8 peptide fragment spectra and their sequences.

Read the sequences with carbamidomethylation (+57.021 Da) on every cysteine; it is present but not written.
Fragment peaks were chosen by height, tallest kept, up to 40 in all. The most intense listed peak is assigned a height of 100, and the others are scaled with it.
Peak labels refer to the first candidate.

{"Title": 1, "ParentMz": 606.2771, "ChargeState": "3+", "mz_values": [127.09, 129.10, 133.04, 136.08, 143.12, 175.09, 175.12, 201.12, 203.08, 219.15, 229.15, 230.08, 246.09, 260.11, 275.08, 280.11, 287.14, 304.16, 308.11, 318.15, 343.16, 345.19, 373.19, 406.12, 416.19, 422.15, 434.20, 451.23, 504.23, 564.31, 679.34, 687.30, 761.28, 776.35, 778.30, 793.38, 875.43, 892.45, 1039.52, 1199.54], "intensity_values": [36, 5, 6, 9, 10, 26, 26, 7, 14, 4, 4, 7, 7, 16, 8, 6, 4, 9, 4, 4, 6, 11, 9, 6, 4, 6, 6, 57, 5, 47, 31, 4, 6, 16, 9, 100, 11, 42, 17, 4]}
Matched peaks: imm(C(cam)) = 133.04 | a2 = 175.09 | y1 = 175.12 | b2 = 203.08 | int(ND) = 230.08 | int(MN) = 246.09 | b3 = 260.11 | int(NC) = 275.08 | int(CF-28) = 280.11 | y2-17 = 287.14 | y2 = 304.16 | int(CF) = 308.11 | int(NDI) = 343.16 | a4 = 345.19 | b4 = 373.19 | int(MNC) = 406.12 | int(GIMN) = 416.19 | int(NCF) = 422.15 | y3-17 = 434.20 | y3 = 451.23 | b5 = 504.23 | y4 = 564.31 | y5 = 679.34 | b7-17 = 761.28 | y6-17 = 776.35 | b7 = 778.30 | y6 = 793.38 | y7-17 = 875.43 | y7 = 892.45 | y8 = 1039.52 | y9 = 1199.54
Interpretation: AMGIMNCFVNDIFER
Estimated confidence: 0.99

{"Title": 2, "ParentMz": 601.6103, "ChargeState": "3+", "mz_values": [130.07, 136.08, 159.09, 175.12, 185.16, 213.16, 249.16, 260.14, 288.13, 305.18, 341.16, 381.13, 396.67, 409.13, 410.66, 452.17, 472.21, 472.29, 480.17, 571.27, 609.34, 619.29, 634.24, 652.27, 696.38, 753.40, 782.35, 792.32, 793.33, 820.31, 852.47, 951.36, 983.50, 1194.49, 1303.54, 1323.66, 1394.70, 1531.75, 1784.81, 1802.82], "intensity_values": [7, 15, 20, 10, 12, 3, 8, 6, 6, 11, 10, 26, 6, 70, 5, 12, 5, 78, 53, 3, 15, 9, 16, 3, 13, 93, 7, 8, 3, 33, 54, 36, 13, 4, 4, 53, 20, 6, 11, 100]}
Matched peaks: imm(Y) = 136.08 | imm(W) = 159.09 | y1 = 175.12 | a2 = 185.16 | b2 = 213.16 | y5 = 619.29 | y10^2+ = 652.27 | y6 = 782.35 | y10 = 1303.54 | precursor = 1802.82
Interpretation: LVTWYDNEYGYSHR
Estimated confidence: 0.90

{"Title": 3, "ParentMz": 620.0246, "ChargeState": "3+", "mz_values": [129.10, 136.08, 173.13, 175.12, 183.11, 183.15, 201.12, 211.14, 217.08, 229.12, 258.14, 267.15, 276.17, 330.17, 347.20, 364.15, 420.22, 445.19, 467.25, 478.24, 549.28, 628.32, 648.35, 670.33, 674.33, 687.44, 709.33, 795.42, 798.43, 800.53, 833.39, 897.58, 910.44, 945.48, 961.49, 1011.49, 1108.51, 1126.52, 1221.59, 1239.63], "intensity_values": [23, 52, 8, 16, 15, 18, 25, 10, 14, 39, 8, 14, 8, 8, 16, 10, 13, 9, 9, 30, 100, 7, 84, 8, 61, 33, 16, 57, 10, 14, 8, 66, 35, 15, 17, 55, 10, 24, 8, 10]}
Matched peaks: y1-18 = 129.10 | imm(Y) = 136.08 | y2-17 = 258.14 | b5 = 628.32 | y6 = 687.44 | b7 = 798.43 | y7 = 800.53 | y8 = 897.58 | b8 = 961.49
Interpretation: KHSQFIGYPLSLLVQK
Estimated confidence: 0.90

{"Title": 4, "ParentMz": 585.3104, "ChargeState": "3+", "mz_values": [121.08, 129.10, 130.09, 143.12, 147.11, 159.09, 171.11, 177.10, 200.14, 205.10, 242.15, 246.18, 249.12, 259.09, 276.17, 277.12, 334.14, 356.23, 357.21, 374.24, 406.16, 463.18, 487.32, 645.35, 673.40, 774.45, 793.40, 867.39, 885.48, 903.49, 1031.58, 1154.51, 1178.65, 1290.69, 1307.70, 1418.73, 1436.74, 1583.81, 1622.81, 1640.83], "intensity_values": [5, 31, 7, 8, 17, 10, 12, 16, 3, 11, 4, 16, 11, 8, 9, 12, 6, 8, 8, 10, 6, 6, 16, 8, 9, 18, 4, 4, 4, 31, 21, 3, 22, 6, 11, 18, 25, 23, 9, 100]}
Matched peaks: y1-18 = 129.10 | y1-17 = 130.09 | a2 = 143.12 | y1 = 147.11 | imm(W) = 159.09 | b2 = 171.11 | int(GF-28) = 177.10 | int(GF) = 205.10 | int(LQ) = 242.15 | y2 = 246.18 | int(FE-28) = 249.12 | int(EE) = 259.09 | int(FK) = 276.17 | int(FE) = 277.12 | int(GFE) = 334.14 | y3-18 = 356.23 | y3-17 = 357.21 | y3 = 374.24 | int(FEE) = 406.16 | int(GFEE) = 463.18 | y4 = 487.32 | y10-18^2+ = 645.35 | y5 = 673.40 | y6 = 774.45 | y7-18 = 885.48 | y7 = 903.49 | y8 = 1031.58 | y9 = 1178.65 | y10 = 1307.70 | y11-18 = 1418.73 | y11 = 1436.74 | y12 = 1583.81 | y13-18 = 1622.81 | y13 = 1640.83
Interpretation: LGFEEFKETWLQVK
Estimated confidence: 0.99

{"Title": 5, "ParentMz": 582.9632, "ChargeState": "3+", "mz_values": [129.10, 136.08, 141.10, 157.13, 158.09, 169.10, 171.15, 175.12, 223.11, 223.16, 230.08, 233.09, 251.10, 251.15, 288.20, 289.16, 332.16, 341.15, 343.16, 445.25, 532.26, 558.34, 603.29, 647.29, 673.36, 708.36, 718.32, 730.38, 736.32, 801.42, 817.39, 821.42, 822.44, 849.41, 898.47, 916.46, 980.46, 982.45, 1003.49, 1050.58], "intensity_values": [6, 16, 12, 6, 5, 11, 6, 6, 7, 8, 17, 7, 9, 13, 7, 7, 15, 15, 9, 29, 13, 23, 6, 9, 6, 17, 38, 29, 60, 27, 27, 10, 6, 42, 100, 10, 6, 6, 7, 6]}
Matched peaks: int(PA-28) = 141.10 | y1-17 = 158.09 | int(PA) = 169.10 | y1 = 175.12 | a2 = 223.16 | b2 = 251.15 | y3 = 289.16 | int(PAGD) = 341.15 | int(GDIG) = 343.16 | y5 = 445.25 | y6 = 558.34 | b6-18 = 603.29 | y7 = 673.36 | y8 = 730.38 | b7 = 736.32 | y9 = 801.42 | b8 = 849.41 | y10 = 898.47
Interpretation: HIGPDTDIPAGDIGVGGR
Estimated confidence: 0.99

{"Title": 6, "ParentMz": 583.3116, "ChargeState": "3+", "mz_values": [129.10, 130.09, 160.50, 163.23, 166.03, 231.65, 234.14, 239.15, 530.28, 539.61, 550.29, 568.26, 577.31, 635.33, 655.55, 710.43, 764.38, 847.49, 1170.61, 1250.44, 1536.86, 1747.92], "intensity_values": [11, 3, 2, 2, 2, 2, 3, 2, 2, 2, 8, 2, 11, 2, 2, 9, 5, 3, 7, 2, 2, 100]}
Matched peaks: y1-18 = 129.10 | y1-17 = 130.09 | y2 = 234.14 | b10^2+ = 550.29 | precursor-18^3+ = 577.31 | b7 = 710.43 | y8 = 764.38 | b8 = 847.49 | b11 = 1170.61 | precursor = 1747.92
Interpretation: RALAVAQHHDAVSGTSK
Estimated confidence: 0.90

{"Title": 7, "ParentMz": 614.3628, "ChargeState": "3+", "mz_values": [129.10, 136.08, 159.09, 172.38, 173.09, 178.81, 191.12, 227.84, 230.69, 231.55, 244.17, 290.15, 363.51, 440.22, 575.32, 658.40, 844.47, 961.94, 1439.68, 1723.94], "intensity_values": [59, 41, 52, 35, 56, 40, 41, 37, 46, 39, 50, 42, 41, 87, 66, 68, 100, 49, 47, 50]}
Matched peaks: y1-18 = 129.10 | imm(W) = 159.09 | b2 = 173.09 | y2 = 244.17 | int(AAF) = 290.15 | b6 = 575.32 | y6 = 658.40 | y7 = 844.47
Interpretation: TAAFAIPLLVWIMGLPK
Estimated confidence: 0.90

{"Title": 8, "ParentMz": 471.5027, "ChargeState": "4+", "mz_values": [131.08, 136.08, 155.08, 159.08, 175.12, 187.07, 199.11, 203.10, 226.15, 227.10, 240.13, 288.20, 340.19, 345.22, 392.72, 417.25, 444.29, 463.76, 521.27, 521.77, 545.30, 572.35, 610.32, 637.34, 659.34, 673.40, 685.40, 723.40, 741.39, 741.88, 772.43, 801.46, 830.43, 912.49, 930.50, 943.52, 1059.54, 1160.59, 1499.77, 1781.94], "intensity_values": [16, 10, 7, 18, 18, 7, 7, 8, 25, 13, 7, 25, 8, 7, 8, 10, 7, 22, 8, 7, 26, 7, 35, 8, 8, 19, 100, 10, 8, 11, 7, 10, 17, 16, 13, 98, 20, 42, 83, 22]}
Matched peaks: a2 = 131.08 | int(GP) = 155.08 | b2 = 159.08 | y1 = 175.12 | int(PE-28) = 199.11 | int(PK) = 226.15 | int(PE) = 227.10 | y2 = 288.20 | int(PEL) = 340.19 | y6-17^2+ = 392.72 | y3 = 417.25 | y8-18^2+ = 521.27 | y8-17^2+ = 521.77 | y4 = 545.30 | b6 = 610.32 | y10^2+ = 637.34 | y5 = 673.40 | b7 = 723.40 | y12-18^2+ = 741.39 | y12-17^2+ = 741.88 | y6 = 801.46 | y7-18 = 912.49 | y7 = 930.50 | y8 = 1059.54 | y9 = 1160.59 | y12 = 1499.77 | y15 = 1781.94
Interpretation: TGPKPELTEEQKQEIR
Estimated confidence: 0.99

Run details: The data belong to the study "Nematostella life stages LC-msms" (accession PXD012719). The sample comes from Nematostella vectensis. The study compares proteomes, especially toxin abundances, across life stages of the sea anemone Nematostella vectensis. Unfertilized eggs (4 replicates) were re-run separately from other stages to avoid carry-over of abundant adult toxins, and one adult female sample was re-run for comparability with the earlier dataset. Proteins were digested with trypsin. Note that the instrument was Q Exactive. Peaks come from MaxQuant's processed lists, in which most multiply charged fragments are given as 1+.